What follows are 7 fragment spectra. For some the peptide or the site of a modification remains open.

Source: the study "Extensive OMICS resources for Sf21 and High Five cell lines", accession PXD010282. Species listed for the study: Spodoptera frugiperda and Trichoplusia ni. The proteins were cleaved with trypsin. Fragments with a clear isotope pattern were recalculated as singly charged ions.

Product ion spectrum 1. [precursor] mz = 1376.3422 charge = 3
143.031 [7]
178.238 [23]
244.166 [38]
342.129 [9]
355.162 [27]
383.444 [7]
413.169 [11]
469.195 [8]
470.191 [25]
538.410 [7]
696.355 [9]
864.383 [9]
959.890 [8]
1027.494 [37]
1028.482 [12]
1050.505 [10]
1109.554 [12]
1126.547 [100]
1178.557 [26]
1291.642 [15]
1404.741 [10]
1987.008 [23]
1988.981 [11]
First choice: ENLVDRGNEVPDEASIAESLPEQDILIQSVC[Carbamidomethyl]ETMVPK selected as M+2 - strong, 90%
Molecular formula: C174H286N46O65S2; From protein: Dynein heavy chain, cytoplasmic (LOC113503403, A0A7E5WLB6); Observed mass: 4126.005 Da (M+2 peak)
Ion assignments: y2 = 244.166, y7 = 864.383, y9 = 1050.505, y10 = 1178.557, y11 = 1291.642, y12 = 1404.741, y17 = 1987.008, b9 = 1027.494, b10 = 1126.547, b21-H2O^2+ = 1109.554, int PDE = 342.129, int PEQ = 355.162, int PDEA = 413.169, int PEQD = 470.191, int PEQDIL = 696.355

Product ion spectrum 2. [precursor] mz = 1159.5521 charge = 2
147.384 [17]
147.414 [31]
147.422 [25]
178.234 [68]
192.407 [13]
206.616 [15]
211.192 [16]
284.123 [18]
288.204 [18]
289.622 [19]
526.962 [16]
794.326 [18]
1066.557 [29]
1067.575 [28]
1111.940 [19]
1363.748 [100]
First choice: PDAFEC[Carbamidomethyl]AYPLSPQVNPQDIR selected as M+1 - weak, 60%
Observed mass: 2317.090 Da (M+1 peak)
Ion assignments: y2 = 288.204, y9 = 1066.557, y12 = 1363.748, b3 = 284.123

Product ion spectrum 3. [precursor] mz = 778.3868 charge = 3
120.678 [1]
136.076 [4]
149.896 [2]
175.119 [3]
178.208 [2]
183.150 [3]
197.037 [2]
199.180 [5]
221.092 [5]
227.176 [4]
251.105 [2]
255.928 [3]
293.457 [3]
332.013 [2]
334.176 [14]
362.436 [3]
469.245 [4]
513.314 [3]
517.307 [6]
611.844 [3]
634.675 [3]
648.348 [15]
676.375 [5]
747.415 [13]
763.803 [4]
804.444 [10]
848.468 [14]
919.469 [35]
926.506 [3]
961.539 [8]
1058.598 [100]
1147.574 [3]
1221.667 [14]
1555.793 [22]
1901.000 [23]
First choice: ILQQTDNLEMDLN[Deamidated]GVMTLQR - strong, 90%
Molecular formula: C97H165N27O35S2; Observed mass: 2332.139 Da
Ion assignments: y1 = 175.119, y4 = 517.307, y5 = 648.348, y6 = 747.415, y7 = 804.444, y8 = 919.469, y10 = 1147.574, b2 = 227.176, b8 = 926.506, a2 = 199.180

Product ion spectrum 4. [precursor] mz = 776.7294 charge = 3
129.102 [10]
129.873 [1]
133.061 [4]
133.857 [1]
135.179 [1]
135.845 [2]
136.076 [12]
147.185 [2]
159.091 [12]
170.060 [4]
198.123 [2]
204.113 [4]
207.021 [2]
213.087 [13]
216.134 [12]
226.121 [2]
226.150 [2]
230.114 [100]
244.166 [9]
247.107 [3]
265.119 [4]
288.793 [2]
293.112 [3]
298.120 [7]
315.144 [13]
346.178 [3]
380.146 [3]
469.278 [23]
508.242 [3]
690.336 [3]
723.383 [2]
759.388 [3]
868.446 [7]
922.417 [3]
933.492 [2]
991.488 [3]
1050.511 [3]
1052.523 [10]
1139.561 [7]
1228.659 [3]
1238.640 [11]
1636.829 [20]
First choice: YESKPTTDKPVFGSVVYTVPN - strong, 90%
Molecular formula: C107H162N24O34; From protein: Platelet endothelial aggregation receptor 1-like (LOC113507719, A0A7E5X1W6); Observed mass: 2327.166 Da
Ion assignments: y1 = 133.061, y2 = 230.114, b2 = 293.112, b3 = 380.146, b4 = 508.242, b8 = 922.417, b9 = 1050.511, b15 = 1636.829, b16^2+ = 868.446, y2-NH3 = 213.087, b18-H2O^2+ = 991.488, a2 = 265.119, int SK-H2O = 198.123, int SK = 216.134, Y immonium = 136.076

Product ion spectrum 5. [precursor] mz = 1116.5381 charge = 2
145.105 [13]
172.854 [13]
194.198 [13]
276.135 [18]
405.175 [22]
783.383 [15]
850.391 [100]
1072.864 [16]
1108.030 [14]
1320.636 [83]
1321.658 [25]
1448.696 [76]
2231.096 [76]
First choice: FQELQHQTQQLPNMEFGR selected as M+1 - strong, 90%
Molecular formula: C97H147N29O30S; From protein: peptidylprolyl isomerase (LOC113505231, A0A7E5WST7); Observed mass: 2231.062 Da (M+1 peak)
Ion assignments: y7 = 850.391, y11 = 1320.636, y12 = 1448.696, b2 = 276.135, b3 = 405.175, b6 = 783.383

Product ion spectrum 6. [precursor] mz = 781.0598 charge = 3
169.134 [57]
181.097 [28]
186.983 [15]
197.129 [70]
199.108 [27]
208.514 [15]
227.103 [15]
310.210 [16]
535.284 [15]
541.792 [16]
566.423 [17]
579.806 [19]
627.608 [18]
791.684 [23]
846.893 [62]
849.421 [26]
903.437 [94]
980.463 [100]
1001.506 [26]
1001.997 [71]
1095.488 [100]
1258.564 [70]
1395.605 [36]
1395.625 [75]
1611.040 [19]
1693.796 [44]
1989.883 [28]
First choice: EPIPVLPTVHYN[Deamidated]MGGTPTNFR - strong, 90%
Molecular formula: C106H161N27O31S; Observed mass: 2340.158 Da
Ion assignments: y8 = 849.421, y9 = 980.463, y10 = 1095.488, y11 = 1258.564, y12 = 1395.605, y15^2+ = 846.893, y16^2+ = 903.437, y18^2+ = 1001.506, b2 = 227.103, a2 = 199.108, int PV-CO = 169.134, int PV = 197.129, int IPV = 310.210

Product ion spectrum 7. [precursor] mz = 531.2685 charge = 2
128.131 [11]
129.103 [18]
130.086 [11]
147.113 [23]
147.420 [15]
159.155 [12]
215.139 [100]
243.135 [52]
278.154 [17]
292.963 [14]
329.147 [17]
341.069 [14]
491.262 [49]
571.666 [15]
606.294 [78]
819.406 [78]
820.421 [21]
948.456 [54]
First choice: LENVN[Deamidated]NVMK - moderate, 75%; or LENVNN[Deamidated]VMK - very weak, 20%
Observed mass: 1060.522 Da
Ion assignments (best match): y1 = 147.113, y2 = 278.154, y4 = 491.262, y5 = 606.294, y7 = 819.406, y8 = 948.456, b2 = 243.135, y1-H2O = 129.103, y1-NH3 = 130.086, a2 = 215.139, int NVN[Deamidated] = 329.147